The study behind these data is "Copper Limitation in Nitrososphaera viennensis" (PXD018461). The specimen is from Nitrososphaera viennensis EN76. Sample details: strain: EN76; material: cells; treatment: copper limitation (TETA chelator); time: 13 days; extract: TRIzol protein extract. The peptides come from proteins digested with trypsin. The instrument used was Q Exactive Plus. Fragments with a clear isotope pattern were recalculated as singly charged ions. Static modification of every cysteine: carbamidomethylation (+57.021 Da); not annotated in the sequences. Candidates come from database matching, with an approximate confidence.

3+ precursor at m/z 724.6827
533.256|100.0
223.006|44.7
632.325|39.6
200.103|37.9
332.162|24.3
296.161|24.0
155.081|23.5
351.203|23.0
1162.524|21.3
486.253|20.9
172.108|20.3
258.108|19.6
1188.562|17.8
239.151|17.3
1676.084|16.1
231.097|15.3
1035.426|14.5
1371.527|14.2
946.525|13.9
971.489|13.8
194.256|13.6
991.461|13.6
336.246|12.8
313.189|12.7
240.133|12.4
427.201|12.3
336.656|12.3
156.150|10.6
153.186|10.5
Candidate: QALMQKYFGNETEVKEEQ
Est. probability: 0.90
Modified residues: none | Cleavages seen: 6 of 17 | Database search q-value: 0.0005 | Protein: Exosome complex component Rrp41 (ecx1, A0A060HEZ9)
Explained peaks:
172.108	a2
200.103	b2
231.097	internal ET
258.108	y2-H2O
296.161	b3-NH3
313.189	b3
427.201	b4-NH3
533.256	y4
632.325	y5
991.461	y8
1162.524	y10